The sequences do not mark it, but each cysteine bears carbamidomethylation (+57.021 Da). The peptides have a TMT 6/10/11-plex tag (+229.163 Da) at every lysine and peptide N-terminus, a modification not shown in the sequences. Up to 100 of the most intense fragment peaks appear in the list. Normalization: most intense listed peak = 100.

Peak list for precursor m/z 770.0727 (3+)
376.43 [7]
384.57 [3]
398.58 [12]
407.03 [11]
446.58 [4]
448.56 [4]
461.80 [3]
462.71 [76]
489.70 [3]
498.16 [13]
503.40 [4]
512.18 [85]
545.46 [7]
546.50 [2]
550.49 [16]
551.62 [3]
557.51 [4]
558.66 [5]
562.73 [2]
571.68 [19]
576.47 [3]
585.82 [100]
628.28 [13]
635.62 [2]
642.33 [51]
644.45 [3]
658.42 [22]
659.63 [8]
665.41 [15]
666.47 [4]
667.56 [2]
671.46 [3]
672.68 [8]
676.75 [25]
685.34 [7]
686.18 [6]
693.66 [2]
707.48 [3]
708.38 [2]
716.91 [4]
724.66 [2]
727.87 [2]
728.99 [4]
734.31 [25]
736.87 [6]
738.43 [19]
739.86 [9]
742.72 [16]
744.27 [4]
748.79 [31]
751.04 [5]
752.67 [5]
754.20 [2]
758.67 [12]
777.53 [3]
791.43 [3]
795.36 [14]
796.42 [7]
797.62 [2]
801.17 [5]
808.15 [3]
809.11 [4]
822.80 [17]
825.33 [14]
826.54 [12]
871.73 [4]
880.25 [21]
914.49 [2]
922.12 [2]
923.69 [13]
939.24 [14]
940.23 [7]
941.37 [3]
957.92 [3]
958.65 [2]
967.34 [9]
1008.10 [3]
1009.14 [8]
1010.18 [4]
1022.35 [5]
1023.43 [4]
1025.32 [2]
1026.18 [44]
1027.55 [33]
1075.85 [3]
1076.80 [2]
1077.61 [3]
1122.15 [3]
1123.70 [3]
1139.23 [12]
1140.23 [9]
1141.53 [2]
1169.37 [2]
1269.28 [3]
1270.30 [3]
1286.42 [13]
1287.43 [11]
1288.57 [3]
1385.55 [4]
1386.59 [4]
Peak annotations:
550.49: y3
665.41: y4
825.33: y5
939.24: y6
1026.18: y7
1286.42: y9
1385.55: y10
658.42: b4
795.36: b5
398.58: b5^2+
462.71: b6^2+
512.18: b7^2+
585.82: b8^2+
642.33: b9^2+
742.72: b11^2+
822.80: b12^2+
880.25: b13^2+
967.34: b15^2+
923.69: b14^2+ or b6
551.62: y3 isotope
666.47: y4 isotope
796.42: b5 isotope
940.23: y6 isotope
1287.43: y9 isotope
1386.59: y10 isotope
Plausible peptides:
1) SEVLHQVFISNCDSSK [0.99]
Chemical formula: C94[13C]8H164N24[15N]2O32S
Error: +1.2 ppm
Cleavages seen: 11 of 15
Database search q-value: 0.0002
From protein: N-acetylgalactosaminyltransferase 7 (GALNT7, Q86SF2)
Position in protein: 629-644
Organism: Homo sapiens
Stretches of unproven order: S1-L4

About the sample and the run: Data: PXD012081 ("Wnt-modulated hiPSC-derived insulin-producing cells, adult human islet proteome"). The sample was prepared from Homo sapiens. Protein cleavage by trypsin. MS2 spectra: CID, acquired on Orbitrap Fusion. Fragment tolerance: 0.5 m/z.